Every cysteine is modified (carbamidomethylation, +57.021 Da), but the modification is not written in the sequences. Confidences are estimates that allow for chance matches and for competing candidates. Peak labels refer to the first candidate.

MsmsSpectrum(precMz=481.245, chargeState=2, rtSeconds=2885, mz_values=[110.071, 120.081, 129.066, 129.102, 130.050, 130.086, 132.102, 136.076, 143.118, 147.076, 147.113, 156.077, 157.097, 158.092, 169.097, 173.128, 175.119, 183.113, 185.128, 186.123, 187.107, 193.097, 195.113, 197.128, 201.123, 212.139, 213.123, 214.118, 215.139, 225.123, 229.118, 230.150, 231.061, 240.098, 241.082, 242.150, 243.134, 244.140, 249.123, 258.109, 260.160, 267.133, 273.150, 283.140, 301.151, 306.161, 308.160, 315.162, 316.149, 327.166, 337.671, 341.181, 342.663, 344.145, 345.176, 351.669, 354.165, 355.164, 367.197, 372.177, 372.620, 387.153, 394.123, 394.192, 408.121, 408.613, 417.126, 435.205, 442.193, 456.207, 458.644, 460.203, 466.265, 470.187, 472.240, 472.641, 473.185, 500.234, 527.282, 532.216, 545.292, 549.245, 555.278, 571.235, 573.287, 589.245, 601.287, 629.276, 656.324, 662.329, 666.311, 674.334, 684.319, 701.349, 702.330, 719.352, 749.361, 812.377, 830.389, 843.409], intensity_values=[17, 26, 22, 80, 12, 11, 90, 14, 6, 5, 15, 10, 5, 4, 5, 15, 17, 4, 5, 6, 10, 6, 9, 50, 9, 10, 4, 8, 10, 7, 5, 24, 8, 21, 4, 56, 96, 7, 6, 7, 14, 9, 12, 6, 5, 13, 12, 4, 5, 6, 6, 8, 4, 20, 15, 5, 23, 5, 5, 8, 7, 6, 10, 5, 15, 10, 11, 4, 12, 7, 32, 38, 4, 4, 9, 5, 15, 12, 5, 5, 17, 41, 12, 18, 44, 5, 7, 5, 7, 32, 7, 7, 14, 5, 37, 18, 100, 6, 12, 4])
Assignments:
y1 132.102
y2 260.160
b2 230.150
b3 345.176
b4 460.203
b5 573.287
b6 702.330
b6++ 351.669
b7 830.389
y2-H2O 242.150
y2-NH3 243.134
y3-NH3 372.177
y7-NH3 843.409
b2-H2O 212.139
b2-NH3 213.123
b3-H2O 327.166
b4-H2O 442.193
b5-H2O 555.278
b6-H2O 684.319
b6-H2O++ 342.663
b7-H2O 812.377
a5 545.292
a6 674.334
parent-H2O++ 472.240
int DDL 344.145
int DDLE 473.185
Best candidate: TKDDLEQL (almost certain)
Modified residues: none | Calculated monoisotopic mass: 960.4764 Da | Explained intensity: 38% | Cleavages seen: 6 of 7 | From protein: Syntaxin-3 (STX3, A0AAA9TUV7) | Protein positions: 73-80 | Species: Bos taurus | Precursor neutral mass: 960.475 Da | Residues the ladder does not order: T1-K2

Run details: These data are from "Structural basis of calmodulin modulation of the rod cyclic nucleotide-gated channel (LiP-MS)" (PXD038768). The sample is from Bos taurus. Conditions of this sample: material: rod outer segment membranes. Digestion protease: trypsin. Measured on Orbitrap Exploris 480 (HCD).